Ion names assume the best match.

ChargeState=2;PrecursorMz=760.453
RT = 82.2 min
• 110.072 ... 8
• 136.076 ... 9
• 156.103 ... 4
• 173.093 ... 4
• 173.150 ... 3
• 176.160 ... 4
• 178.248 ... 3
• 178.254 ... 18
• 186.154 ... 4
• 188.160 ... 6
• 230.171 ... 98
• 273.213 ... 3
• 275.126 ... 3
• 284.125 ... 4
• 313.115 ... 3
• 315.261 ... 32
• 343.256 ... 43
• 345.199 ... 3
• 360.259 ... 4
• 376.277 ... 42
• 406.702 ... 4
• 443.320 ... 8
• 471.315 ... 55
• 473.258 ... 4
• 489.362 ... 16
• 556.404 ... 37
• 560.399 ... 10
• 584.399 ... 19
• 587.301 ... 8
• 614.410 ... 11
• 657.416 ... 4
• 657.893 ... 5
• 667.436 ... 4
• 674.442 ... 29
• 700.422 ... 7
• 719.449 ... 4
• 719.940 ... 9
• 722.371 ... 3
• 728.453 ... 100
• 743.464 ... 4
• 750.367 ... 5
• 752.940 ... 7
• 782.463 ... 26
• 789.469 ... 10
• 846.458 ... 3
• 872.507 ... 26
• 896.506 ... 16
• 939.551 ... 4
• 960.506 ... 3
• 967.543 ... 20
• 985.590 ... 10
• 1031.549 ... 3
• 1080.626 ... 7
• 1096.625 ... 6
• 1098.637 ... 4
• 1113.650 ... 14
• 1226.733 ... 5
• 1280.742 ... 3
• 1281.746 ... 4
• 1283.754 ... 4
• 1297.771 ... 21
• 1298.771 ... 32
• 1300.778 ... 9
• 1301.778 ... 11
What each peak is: 376.277 y1, 489.362 y2, 560.399 y3, 674.442 y4, 789.469 y5, 343.256 b1, 471.315 b2, 584.399 b3, 846.458 b5, 960.506 b6, 1031.549 b7, 657.416 y4-17, 872.507 y6-64, 985.590 y7-64, 1113.650 y8-64, 667.436 b4-64, 782.463 b5-64, 896.506 b6-64, 967.543 b7-64, 1080.626 b8-64, 315.261 a1, 443.320 a2, 556.404 a3, 728.453 p-64^2, 230.171 intact tag
Candidate: [TMT6plex]-IQIM[Oxidation]DNAIK[TMT6plex]
P(correct): 0.99
Chemical formula: C61[13C]8H120N14[15N]2O19S
Bonds covered: 8 of 8
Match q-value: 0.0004
Precursor neutral mass: 1518.891 Da
Order taken from the database: none

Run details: The sample comes from Desulfitobacterium hafniense DCB-2. Sample details: strain: DCB-2; material: cells; extract: OFF-Gel peptide fraction; fraction: 04. The proteins had been digested by trypsin. Acquired on Orbitrap Fusion Lumos with HCD.